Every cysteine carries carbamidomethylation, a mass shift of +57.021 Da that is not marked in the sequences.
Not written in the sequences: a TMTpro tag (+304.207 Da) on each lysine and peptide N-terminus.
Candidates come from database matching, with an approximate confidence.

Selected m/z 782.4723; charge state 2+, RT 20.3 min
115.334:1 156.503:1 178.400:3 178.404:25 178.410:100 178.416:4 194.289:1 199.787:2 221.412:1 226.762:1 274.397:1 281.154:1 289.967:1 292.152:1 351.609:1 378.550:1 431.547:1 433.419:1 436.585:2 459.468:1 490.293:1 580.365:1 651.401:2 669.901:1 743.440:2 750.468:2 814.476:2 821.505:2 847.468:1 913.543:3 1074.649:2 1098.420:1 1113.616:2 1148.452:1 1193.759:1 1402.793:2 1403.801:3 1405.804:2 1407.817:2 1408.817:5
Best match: NAGPVAVAEK
Match confidence: 90%
Modifications: only the fixed ones
Molecular formula: C57[13C]14H120N14[15N]4O20
Bond coverage: 6 of 9
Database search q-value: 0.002
Protein match: E3 SUMO-protein ligase ZNF451 (ZNF451, Q9Y4E5)
Organism: Homo sapiens
Order not fixed by the main ion series: N1-A2, G3-V5
Matched peaks: 490.293 (b(2)), 580.365 (y(2)), 651.401 (y(3)), 743.440 (b(5)), 750.468 (y(4)), 814.476 (b(6)), 821.505 (y(5)), 913.543 (b(7)), 1074.649 (y(8)), 1113.616 (b(9))

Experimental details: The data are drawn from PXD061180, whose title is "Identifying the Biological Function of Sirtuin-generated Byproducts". The sample analysed here came from Homo sapiens. Conditions of this sample: strain: HCT116; material: cell lysate; extract: soluble fraction after 48-58 °C heat gradient; multiplexed treatments: water control, O-acetyl-ADP-ribose, ADP-ribose, nicotinamide, NAD, AMP (1 mM each). Digestion enzyme: trypsin. Tandem mass spectra were obtained on Orbitrap Fusion Lumos by means of HCD fragmentation.